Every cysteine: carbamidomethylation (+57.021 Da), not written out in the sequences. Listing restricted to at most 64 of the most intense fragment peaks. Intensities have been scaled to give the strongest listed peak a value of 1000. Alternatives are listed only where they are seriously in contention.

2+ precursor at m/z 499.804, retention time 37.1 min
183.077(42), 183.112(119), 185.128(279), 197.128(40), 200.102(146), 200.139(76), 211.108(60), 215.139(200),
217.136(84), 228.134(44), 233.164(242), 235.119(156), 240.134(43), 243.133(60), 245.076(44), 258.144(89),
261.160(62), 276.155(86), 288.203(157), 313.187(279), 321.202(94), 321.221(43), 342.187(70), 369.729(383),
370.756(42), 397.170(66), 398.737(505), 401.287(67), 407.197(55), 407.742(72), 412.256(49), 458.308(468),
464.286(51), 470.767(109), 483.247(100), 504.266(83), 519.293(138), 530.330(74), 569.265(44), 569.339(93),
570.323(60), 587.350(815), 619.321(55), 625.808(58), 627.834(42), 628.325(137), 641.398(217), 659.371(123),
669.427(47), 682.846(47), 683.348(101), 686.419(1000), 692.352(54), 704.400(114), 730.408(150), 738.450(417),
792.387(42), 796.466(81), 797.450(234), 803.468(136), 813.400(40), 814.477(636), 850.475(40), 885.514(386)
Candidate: LAQVEGLLR
Assignment confidence: 0.99
Modifications: none
Formula: C44H79N13O13
Calculated monoisotopic mass: 997.5920 Da
Matched intensity: 55%
Bond coverage: 7 of 8
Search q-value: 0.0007
Taxon: Chaetomium thermophilum
Order not shown by the fragments: L8-R9
Ion assignments:
183.077(42) = n/a, 183.112(119) = n/a, 185.128(279) = b_2, 197.128(40) = n/a, 200.102(146) = internal AQ, 200.139(76) = internal QV-CO, 211.108(60) = n/a, 215.139(200) = n/a,
217.136(84) = n/a, 228.134(44) = internal QV, 233.164(242) = n/a, 235.119(156) = n/a, 240.134(43) = n/a, 243.133(60) = n/a, 245.076(44) = n/a, 258.144(89) = n/a,
261.160(62) = n/a, 276.155(86) = n/a, 288.203(157) = y_2, 313.187(279) = b_3, 321.202(94) = n/a, 321.221(43) = n/a, 342.187(70) = n/a, 369.729(383) = n/a,
370.756(42) = n/a, 397.170(66) = n/a, 398.737(505) = y_7-H2O^2+, 401.287(67) = y_3, 407.197(55) = n/a, 407.742(72) = y_7^2+, 412.256(49) = b_4, 458.308(468) = y_4,
464.286(51) = n/a, 470.767(109) = n/a, 483.247(100) = n/a, 504.266(83) = n/a, 519.293(138) = n/a, 530.330(74) = n/a, 569.265(44) = n/a, 569.339(93) = y_5-H2O,
570.323(60) = y_5-NH3, 587.350(815) = y_5, 619.321(55) = n/a, 625.808(58) = n/a, 627.834(42) = n/a, 628.325(137) = n/a, 641.398(217) = n/a, 659.371(123) = n/a,
669.427(47) = n/a, 682.846(47) = n/a, 683.348(101) = n/a, 686.419(1000) = y_6, 692.352(54) = n/a, 704.400(114) = n/a, 730.408(150) = n/a, 738.450(417) = n/a,
792.387(42) = n/a, 796.466(81) = y_7-H2O, 797.450(234) = y_7-NH3, 803.468(136) = n/a, 813.400(40) = n/a, 814.477(636) = y_7, 850.475(40) = n/a, 885.514(386) = y_8
Probably co-isolated: KKEIGLVAEELLR, 3+, precursor 499.97. Ions: 530.330: y_4, 659.371: y_5, 669.427: b_6, 730.408: y_6

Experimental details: The specimen is from Thermochaetoides thermophila. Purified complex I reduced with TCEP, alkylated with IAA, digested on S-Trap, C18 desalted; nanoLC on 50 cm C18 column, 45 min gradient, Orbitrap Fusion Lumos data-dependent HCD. Experimental condition: material: purified mitochondrial complex I. Digestion enzyme: trypsin. Precursors were fragmented using HCD; instrument: Orbitrap Fusion Lumos.